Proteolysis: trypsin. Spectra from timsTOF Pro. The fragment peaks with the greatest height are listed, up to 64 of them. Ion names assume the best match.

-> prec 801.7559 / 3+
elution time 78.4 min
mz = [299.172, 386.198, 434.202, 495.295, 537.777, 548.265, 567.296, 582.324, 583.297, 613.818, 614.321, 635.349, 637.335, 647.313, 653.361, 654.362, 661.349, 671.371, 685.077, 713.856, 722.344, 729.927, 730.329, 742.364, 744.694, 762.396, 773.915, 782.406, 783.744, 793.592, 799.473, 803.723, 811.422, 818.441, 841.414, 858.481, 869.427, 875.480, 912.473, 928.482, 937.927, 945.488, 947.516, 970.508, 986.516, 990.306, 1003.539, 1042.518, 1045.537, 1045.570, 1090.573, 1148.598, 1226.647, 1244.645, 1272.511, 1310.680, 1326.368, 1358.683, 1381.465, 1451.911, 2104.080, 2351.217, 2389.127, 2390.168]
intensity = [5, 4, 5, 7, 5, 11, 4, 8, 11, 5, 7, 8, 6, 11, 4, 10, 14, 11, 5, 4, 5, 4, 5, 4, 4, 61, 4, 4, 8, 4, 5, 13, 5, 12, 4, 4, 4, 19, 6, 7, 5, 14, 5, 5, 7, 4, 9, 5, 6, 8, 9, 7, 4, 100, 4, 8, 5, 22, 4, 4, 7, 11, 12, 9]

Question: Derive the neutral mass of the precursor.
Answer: 2402.246 Da, where the mass equals 3 times (m/z − 1.00728).

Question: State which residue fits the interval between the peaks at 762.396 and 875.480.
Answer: The step is 113.084; leucine or isoleucine (L/I) has residue mass 113.084 and matches it.

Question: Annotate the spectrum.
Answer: y5 = 548.265, y6 +I = 661.349, y7 +T = 762.396, y8 +I = 875.480, y9 +Q = 1003.539, y10 +S = 1090.573, y12 +PG = 1244.645, y13 +N = 1358.683, b3 +NAL = 299.172, b7 = 671.371, b8 +F = 818.441, b10 +QV = 1045.570, y9-17 = 986.516, y12-18^2 = 613.818, b5-18 = 495.295, b6-18 = 582.324, b7-18 = 653.361, b9-18 = 928.482, int. SAFQ = 434.202, y12-18^2 13C = 614.321

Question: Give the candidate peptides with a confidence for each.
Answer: NALTLSAFQVNPGSQITINTEGK [confident]

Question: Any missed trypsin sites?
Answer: Missed sites: 0.

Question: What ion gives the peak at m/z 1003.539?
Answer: Ion: y9. m/z: 1003.539. Corresponds to the last 9 residues (QITINTEGK), charge 1+.

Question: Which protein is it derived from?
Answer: Complement C4 (LOC106612870, A0A1S3T028, Salmo salar), residues 1328 to 1350 (other genes whose proteins hold it: 1).